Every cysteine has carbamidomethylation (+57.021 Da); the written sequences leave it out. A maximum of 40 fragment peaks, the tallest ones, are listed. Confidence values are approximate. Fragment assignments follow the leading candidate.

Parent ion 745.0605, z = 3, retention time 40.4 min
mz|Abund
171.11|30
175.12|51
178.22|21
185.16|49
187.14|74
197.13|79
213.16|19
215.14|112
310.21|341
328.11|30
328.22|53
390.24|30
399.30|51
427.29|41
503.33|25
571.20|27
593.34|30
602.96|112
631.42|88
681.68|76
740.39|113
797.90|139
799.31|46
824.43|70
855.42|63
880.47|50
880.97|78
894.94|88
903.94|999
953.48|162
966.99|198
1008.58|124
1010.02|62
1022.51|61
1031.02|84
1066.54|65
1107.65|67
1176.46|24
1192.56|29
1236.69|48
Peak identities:
  175.12 y1 +R
  390.24 y3 +SK
  503.33 y4 +L
  631.42 y5 +K
  1008.58 y8 +VYD
  1107.65 y9 +V
  1236.69 y10 +E
  740.39 y13²⁺ +GGE
  797.90 y14²⁺ +D
  855.42 y15²⁺ +D
  903.94 y16²⁺ +P
  953.48 y17²⁺ +V
  1010.02 y18²⁺ +I
  215.14 b2 +IT
  328.22 b3 +I
  427.29 b4 +V
  894.94 y16-H2O²⁺
  197.13 b2-H2O
  310.21 b3-H2O
  187.14 a2
  399.30 a4
  185.16 int. IV-CO
  213.16 int. IV
  328.11 int. PDD
  571.20 int. PDDGGE
Top candidate: ITIVPDDGGEEVVYDKLSKR - confident
Modified residues: none | Chemical formula: C98H161N25O34 | Mass error: -1.8 ppm | Share of listed intensity explained: 75% | Backbone bonds with an ion: 13 of 19 | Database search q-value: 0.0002 | Protein match: DNA-directed RNA polymerase subunit beta' (rpoC, A0QS66) | Position in protein: 1065-1084

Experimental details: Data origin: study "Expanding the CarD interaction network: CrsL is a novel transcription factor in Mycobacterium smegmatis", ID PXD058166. The sample was taken from Mycolicibacterium smegmatis. The digesting enzyme was trypsin. Instrument: Orbitrap Fusion Lumos (fragmentation by HCD).